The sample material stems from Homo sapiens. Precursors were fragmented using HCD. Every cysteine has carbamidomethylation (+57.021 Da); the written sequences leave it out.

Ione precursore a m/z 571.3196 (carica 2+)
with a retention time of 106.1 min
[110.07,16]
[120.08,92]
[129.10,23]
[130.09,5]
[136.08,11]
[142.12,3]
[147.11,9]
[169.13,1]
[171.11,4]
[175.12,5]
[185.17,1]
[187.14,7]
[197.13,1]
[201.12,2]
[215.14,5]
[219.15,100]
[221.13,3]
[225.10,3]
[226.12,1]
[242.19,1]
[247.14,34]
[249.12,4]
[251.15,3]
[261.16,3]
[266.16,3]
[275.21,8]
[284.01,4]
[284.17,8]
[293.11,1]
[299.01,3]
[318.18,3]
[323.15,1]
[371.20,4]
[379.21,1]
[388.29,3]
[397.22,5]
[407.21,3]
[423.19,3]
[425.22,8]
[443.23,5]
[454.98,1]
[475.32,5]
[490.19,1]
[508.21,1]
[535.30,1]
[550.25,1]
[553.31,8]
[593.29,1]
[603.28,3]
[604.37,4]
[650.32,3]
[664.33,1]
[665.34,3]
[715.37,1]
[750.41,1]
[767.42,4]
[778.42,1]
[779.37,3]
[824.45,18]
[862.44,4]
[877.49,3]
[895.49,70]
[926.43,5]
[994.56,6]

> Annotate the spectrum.
* 147.11 = y1 +K
* 275.21 = y2 +K
* 388.29 = y3 +L
* 475.32 = y4 +S
* 604.37 = y5 +E
* 824.45 = y7 +GY
* 895.49 = y8 +A
* 994.56 = y9 +V
* 247.14 = b2 +FV
* 318.18 = b3 +A
* 129.10 = y1-H2O
* 130.09 = y1-NH3
* 750.41 = y6-NH3
* 877.49 = y8-H2O
* 219.15 = a2
* 171.11 = internal VA
* 201.12 = internal SL
* 242.19 = internal LK
* 293.11 = internal YE
* 120.08 = Imm-F
* 136.08 = Imm-Y

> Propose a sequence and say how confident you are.
FVAGYESLKK
Conf.: 99%
Competing matches: none

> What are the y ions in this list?
y1, y2, y3, y4, y5, y7, y8 and y9.